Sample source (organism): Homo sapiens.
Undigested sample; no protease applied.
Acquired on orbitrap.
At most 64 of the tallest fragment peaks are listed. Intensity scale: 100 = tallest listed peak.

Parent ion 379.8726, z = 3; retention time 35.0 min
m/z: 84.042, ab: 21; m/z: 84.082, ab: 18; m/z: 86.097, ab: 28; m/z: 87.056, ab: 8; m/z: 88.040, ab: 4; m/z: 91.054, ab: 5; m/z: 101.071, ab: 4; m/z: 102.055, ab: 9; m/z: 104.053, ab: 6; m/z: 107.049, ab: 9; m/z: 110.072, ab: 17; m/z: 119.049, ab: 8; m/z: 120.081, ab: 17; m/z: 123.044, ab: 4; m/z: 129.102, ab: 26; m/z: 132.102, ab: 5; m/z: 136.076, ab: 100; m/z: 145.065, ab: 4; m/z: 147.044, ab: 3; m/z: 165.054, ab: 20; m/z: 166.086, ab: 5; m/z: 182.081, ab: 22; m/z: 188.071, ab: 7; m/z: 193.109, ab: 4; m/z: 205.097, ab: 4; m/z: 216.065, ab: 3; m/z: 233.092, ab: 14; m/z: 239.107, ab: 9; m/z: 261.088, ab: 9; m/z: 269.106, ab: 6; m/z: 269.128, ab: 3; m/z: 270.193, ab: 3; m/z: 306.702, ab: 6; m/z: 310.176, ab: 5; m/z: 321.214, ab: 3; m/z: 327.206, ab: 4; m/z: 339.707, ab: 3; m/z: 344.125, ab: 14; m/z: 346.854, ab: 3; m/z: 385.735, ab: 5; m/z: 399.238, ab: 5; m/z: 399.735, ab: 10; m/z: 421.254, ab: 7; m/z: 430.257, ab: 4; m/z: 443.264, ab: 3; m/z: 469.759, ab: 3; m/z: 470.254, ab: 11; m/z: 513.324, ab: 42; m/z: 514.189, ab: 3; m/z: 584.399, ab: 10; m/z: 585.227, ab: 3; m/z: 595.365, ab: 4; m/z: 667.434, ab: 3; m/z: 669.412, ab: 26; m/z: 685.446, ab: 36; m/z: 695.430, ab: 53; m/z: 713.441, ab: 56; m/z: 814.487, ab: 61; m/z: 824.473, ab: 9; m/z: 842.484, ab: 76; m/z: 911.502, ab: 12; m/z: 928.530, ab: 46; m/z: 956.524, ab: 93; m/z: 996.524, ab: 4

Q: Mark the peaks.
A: y1 +Y = 182.081, b2 +RL = 270.193, b4 +SR = 513.324, b5^2 +V = 306.702, b6 +T = 713.441, b7 +E = 842.484, b8 +N = 956.524, b5-NH3 = 595.365, b6-H2O = 695.430, b7-H2O = 824.473, b8-H2O^2 = 469.759, b8-NH3^2 = 470.254, a6 = 685.446, a7 = 814.487, a8 = 928.530, imm(L/I) = 86.097, imm(N) = 87.056, imm(E) = 102.055, imm(Y) = 136.076

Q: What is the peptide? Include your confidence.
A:
  RLSRVTENY (near certain, 99%)

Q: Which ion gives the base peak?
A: The peak at m/z 136.076 is imm(Y): the immonium ion of tyrosine.

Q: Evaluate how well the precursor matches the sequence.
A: The mass error is +1.9 ppm, as the calculated m/z is 379.8719.

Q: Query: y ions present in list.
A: y1.